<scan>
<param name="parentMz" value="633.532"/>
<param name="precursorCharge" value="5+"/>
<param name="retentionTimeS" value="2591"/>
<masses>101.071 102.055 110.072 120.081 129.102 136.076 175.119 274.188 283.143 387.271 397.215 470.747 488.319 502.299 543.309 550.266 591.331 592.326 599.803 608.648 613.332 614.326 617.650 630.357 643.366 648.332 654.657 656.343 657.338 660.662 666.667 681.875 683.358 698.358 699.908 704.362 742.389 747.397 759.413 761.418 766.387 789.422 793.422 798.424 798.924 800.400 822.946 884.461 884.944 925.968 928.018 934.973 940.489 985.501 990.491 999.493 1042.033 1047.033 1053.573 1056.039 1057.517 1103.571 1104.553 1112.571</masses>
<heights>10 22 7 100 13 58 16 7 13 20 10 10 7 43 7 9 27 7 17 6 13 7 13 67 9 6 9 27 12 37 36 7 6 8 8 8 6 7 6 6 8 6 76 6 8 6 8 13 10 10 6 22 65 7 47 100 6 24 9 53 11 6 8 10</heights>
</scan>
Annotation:
| m/z | ion |
|---|---|
| 175.119 | y1 |
| 274.188 | y2 |
| 387.271 | y3 |
| 502.299 | y4 |
| 630.357 | y5 |
| 793.422 | y6 |
| 397.215 | y6++ |
| 940.489 | y7 |
| 470.747 | y7++ |
| 1053.573 | y8 |
| 798.424 | b14++ |
| 934.973 | b17++ |
| 999.493 | b18++ |
| 666.667 | b18+++ |
| 1056.039 | b19++ |
| 704.362 | b19+++ |
| 1112.571 | b20++ |
| 613.332 | y5-NH3 |
| 789.422 | b14-H2O++ |
| 925.968 | b17-H2O++ |
| 990.491 | b18-H2O++ |
| 1047.033 | b19-H2O++ |
| 1103.571 | b20-H2O++ |
| 102.055 | a1 |
| 101.071 | immonium Q |
| 110.072 | immonium H |
| 120.081 | immonium F |
| 136.076 | immonium Y |
| 798.924 | b14++ M+1 |
Likeliest peptide: ETTGTRSEELKHILSGEEIIFYQDLVR (high)
Modified residues: none
Molecular formula: C139H223N37O47
Explained intensity: 71%
Protein's organism: Akkermansia muciniphila
Neutral mass: 3162.624 Da
Order not fixed by the main ion series: E1-L14, S15-E17

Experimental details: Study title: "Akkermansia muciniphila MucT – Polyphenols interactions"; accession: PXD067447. Species of origin: Akkermansia muciniphila ATCC BAA-835. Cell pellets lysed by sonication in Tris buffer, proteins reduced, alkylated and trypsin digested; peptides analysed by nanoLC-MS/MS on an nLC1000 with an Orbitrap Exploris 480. The sample: strain: MucT (ATCC BAA-835); material: cells; medium: basal medium; treatment: vehicle control; time: 21 h. Digested with trypsin. Instrument used: Orbitrap Exploris 480. Fragmentation used: HCD.